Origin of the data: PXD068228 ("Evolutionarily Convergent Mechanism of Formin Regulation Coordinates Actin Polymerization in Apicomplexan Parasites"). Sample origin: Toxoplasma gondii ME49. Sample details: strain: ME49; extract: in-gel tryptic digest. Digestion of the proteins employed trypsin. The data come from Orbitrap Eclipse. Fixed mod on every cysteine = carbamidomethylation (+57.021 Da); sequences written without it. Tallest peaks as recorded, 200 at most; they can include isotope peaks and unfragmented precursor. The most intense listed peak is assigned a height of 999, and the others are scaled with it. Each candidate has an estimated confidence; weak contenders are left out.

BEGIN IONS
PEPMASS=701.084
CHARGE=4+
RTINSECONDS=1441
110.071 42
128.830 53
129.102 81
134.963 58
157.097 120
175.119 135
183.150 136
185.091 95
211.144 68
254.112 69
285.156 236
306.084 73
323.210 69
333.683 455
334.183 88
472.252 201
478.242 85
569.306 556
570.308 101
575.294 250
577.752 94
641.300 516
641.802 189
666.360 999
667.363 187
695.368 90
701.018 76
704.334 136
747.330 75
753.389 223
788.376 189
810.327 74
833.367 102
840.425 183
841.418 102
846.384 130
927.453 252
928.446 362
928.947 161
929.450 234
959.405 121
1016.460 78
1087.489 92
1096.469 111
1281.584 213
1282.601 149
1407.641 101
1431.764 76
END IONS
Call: LPSSSTTNASPPKHDPPCSSSPPPAER
Confidence: 0.90
Modifications: only the fixed ones; Elemental formula: C117H185N35O43S; Share of listed intensity explained: 79%; Backbone bonds with an ion: 12 of 26; Organism: Toxoplasma gondii; Neutral mass: 2800.307 Da; Order not fixed by the main ion series: L1-P2, S3-N8, A9-S10, P11-D15, P24-E26
What each peak is: 110.071 (imm(H)) | 157.097 (internal PS-CO) | 175.119 (y1) | 183.150 (a2) | 185.091 (internal PS) | 211.144 (b2) | 285.156 (y5(2+)) | 323.210 (internal PPK) | 333.683 (y6(2+)) | 334.183 (y6(2+) 13C) | 472.252 (y4) | 478.242 (internal PKHD) | 569.306 (y5) | 570.308 (y5 13C) | 575.294 (internal PPKHD) | 641.300 (y12(2+)) | 641.802 (y12(2+) 13C) | 666.360 (y6) | 667.363 (y6 13C) | 753.389 (y7) | 788.376 (b8) | 840.425 (y8) | 927.453 (y9) | 928.446 (y17(2+)) | 928.947 (y17(2+) 13C) | 929.450 (y17(2+) 13C2) | 1016.460 (b20-NH3(2+)) | 1087.489 (y10) | 1281.584 (y12)